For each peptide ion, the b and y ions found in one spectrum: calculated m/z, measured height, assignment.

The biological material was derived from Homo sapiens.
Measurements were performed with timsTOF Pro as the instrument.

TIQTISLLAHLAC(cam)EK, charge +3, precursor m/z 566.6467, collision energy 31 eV
{215.139, 54} [b2]
{343.198, 43} [b3]
{379.187, 100} [y6 2+]
{436.186, 17} [y3]
{471.247, 64} [y8 2+]
{507.223, 34} [y4]
{527.789, 77} [y9 2+]
{571.305, 36} [y10 2+]
{620.307, 61} [y5]
{678.371, 71} [y12 2+]
{742.401, 55} [y13 2+]
{757.366, 41} [y6]
{828.403, 66} [y7]
{941.487, 37} [y8]
{1054.571, 60} [y9]
{1141.603, 43} [y10]

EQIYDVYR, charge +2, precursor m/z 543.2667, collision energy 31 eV
{258.108, 33} [b2]
{338.182, 17} [y2]
{437.251, 23} [y3]
{552.278, 60} [y4]
{715.341, 100} [y5]
{748.351, 18} [b6]
{828.425, 51} [y6]
{956.484, 13} [y7]

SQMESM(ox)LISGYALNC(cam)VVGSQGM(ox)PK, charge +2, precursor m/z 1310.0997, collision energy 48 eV
{448.222, 27} [y4]
{576.281, 61} [y5]
{720.334, 100} [y7]
{819.403, 62} [y8]
{823.332, 60} [b7]
{918.471, 16} [y9]
{936.417, 27} [b8]
{1023.449, 32} [b9]
{1080.470, 80} [b10]
{1192.545, 86} [y11]
{1305.629, 25} [y12]
{1314.570, 60} [b12]
{1596.751, 34} [y15]

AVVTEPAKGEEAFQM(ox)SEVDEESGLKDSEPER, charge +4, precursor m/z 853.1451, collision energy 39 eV
{270.181, 40} [b3]
{371.229, 17} [b4]
{401.214, 70} [y3]
{430.709, 75} [y7 2+]
{500.271, 72} [b5]
{530.257, 41} [y4]
{556.285, 57} [b11 2+]
{591.804, 76} [b12 2+]
{617.289, 37} [y5]
{623.799, 100} [y11 2+]
{665.338, 43} [b13 2+]
{688.320, 46} [y12 2+]
{732.316, 38} [y6]
{745.834, 21} [y13 2+]
{795.368, 56} [y14 2+]
{802.885, 22} [b15 2+]
{853.478, 41} [b9]
{859.889, 28} [y15 2+]
{860.411, 34} [y7]
{903.405, 44} [y16 2+]
{910.922, 79} [b17 2+]
{976.923, 81} [y17 2+]
{982.520, 43} [b10]
{1040.952, 62} [y18 2+]
{1111.563, 41} [b11]
{1114.487, 36} [y19 2+]
{1182.600, 10} [b12]
{1246.591, 37} [y11]
{1329.668, 58} [b13]

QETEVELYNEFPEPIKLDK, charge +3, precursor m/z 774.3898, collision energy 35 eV
{262.140, 100} [y2]
{375.224, 63} [y3]
{470.279, 68} [y8 2+]
{543.813, 69} [y9 2+]
{713.456, 40} [y6]
{716.310, 60} [b6]
{829.394, 39} [b7]
{867.951, 73} [y14 2+]
{917.485, 59} [y15 2+]
{939.551, 66} [y8]
{992.457, 34} [b8]
{1032.530, 61} [y17 2+]
{1086.619, 63} [y9]
{1235.543, 23} [b10]
{1329.705, 49} [y11]

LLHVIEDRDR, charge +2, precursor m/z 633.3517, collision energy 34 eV
{290.146, 50} [y2]
{364.234, 100} [b3]
{446.247, 92} [y3]
{463.303, 37} [b4]
{561.274, 20} [y4]
{576.387, 64} [b5]
{690.317, 49} [y5]
{803.401, 65} [y6]
{820.456, 62} [b7]
{902.469, 48} [y7]
{1039.528, 34} [y8]
{1091.584, 62} [b9]

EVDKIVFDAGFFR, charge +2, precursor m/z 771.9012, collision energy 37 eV
{344.145, 92} [b3]
{585.324, 100} [b5]
{597.314, 55} [y5]
{684.393, 45} [b6]
{712.341, 32} [y6]
{859.410, 57} [y7]
{958.478, 79} [y8]
{1071.562, 31} [y9]

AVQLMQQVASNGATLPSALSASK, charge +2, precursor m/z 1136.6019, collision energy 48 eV
{392.214, 100} [y4]
{505.298, 63} [y5]
{543.296, 72} [b5]
{671.354, 51} [b6]
{760.420, 75} [y8]
{799.413, 83} [b7]
{898.482, 84} [b8]
{969.519, 57} [b9]
{974.552, 48} [y10]

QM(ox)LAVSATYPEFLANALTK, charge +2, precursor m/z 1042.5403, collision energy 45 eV
{276.101, 65} [b2]
{361.245, 10} [y3]
{389.185, 100} [b3]
{432.282, 25} [y4]
{460.222, 67} [b4]
{546.325, 68} [y5]
{559.291, 97} [b5]
{617.362, 58} [y6]
{646.323, 58} [b6]
{717.360, 55} [b7]
{730.446, 51} [y7]
{818.408, 52} [b8]
{877.514, 73} [y8]
{981.471, 28} [b9]
{1006.557, 28} [y9]
{1078.524, 22} [b10]
{1103.609, 86} [y10]
{1266.673, 21} [y11]
{1367.721, 24} [y12]
{1525.790, 10} [y14]

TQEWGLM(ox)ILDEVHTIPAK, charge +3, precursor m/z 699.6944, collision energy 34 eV
{218.150, 24} [y2]
{230.114, 23} [b2]
{315.203, 100} [y3]
{359.156, 52} [b3]
{428.287, 12} [y4]
{447.756, 35} [y8 2+]
{529.334, 36} [y5]
{545.235, 33} [b4]
{561.811, 36} [y10 2+]
{602.257, 6} [b5]
{618.353, 30} [y11 2+]
{666.393, 34} [y6]
{691.871, 32} [y12 2+]
{715.341, 11} [b6]
{748.413, 34} [y13 2+]
{765.462, 25} [y7]
{776.924, 42} [y14 2+]
{835.398, 21} [b14 2+]
{862.376, 14} [b7]
{869.963, 10} [y15 2+]
{891.940, 37} [b15 2+]
{894.504, 21} [y8]
{934.485, 4} [y16 2+]
{1009.531, 23} [y9]
{1122.615, 4} [y10]

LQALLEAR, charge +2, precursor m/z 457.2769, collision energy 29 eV
{242.150, 29} [b2]
{246.156, 25} [y2]
{313.187, 26} [b3]
{375.199, 34} [y3]
{426.271, 10} [b4]
{488.283, 31} [y4]
{601.367, 37} [y5]
{672.404, 100} [y6]
{800.462, 23} [y7]

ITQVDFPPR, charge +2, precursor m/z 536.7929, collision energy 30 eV
{343.198, 25} [b3]
{369.224, 72} [y3]
{442.266, 38} [b4]
{516.293, 100} [y4]
{557.293, 26} [b5]
{631.320, 93} [y5]
{730.388, 59} [y6]
{858.447, 26} [y7]
{959.495, 45} [y8]